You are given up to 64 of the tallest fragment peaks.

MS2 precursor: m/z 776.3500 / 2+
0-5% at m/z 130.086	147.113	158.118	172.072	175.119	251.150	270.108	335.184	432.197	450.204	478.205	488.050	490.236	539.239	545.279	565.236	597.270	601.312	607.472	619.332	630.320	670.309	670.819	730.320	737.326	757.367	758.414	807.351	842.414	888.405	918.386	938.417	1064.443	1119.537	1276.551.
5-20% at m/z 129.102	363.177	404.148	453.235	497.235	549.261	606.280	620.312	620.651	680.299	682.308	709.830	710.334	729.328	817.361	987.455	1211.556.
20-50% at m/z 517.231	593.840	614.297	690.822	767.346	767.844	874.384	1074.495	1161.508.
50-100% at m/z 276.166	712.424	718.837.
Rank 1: DPGAHSLGHMSADTR
Probability: 0.99
Modifications: none
Molecular formula: C62H98N22O23S
Bonds covered: 13 of 14
Source protein: Transcription factor 20 (TCF20, Q9UGU0)
Location: 879-893
Species: Homo sapiens
Precursor neutral mass: 1550.685 Da
Identified fragments: y(14)++ (718.837), y(2) (276.166), y(8) (874.384), y(10) (1074.495), b(12) (1161.508), precursor-NH3++ (767.844), precursor-H2O++ (767.346), y(9) (987.455), y(11)++ (606.280), y(14)-H2O++ 13C (710.334), y(11) (1211.556), y(14)-H2O++ (709.830), y(7) (817.361), y(5) (549.261), int. PGAH (363.177), y(6) (680.299), y(13)++ (670.309), y(1) (175.119), y(11)-H2O++ (597.270), b(3) (270.108), b(6) (565.236), b(5) (478.205), b(13) (1276.551)

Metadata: Sampled organism(s): Homo sapiens. Experimental condition: run type: fraction series; strain: HEK293; material: cells; dose: 250 µg peptide; fraction: 05. Proteins were digested with trypsin. Precursor fragmentation: HCD.